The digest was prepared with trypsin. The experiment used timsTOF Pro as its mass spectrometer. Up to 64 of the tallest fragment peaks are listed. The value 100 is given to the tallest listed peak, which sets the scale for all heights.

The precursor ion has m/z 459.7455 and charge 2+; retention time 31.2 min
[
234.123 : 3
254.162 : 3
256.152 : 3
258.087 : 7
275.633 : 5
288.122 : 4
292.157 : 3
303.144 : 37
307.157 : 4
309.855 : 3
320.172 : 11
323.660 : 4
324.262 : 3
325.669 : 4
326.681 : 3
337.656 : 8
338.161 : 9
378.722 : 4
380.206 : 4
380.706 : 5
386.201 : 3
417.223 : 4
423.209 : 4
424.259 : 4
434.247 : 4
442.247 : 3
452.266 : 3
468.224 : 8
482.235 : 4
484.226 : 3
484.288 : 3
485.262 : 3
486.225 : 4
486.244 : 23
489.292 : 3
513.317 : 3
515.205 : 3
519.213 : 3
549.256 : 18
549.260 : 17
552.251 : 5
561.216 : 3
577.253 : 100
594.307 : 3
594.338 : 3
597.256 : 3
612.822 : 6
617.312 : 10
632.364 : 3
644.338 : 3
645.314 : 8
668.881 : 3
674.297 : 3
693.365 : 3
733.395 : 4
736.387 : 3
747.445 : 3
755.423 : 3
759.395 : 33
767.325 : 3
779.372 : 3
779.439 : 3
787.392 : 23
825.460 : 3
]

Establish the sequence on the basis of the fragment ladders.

The precursor, m/z 459.7455 with charge state 2+, has neutral mass 917.476 Da.

Series: b; read from: N-terminus; start: a proton (1.007):
b2 320.172: +319.165 = tentatively R + Y, order unknown
b3 417.223: +97.051 = P
b4 577.253: +160.030 = C(+57.02)
b5 674.297: +97.044 = P
b6 787.392: +113.095 = L/I
Taking water and the last b ion from MH+ leaves 113.08 = L/I

From these steps alone: (319.165 Da)PC[+57.0215]PLL. L stands for leucine or isoleucine, which have the same mass.

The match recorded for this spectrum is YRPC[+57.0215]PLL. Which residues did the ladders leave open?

- YR: calculated 319.164, observed 319.165
The peptide's calculated mass is 917.479 Da.

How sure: 98%
Fragment annotation:
303.14  b2-NH3
320.17  b2
337.66  b5(2+)
417.22  b3
468.22  PC[+57.0215]PL internal
549.26  a4
577.25  b4
674.30  b5
755.42  y6
759.40  a6
787.39  b6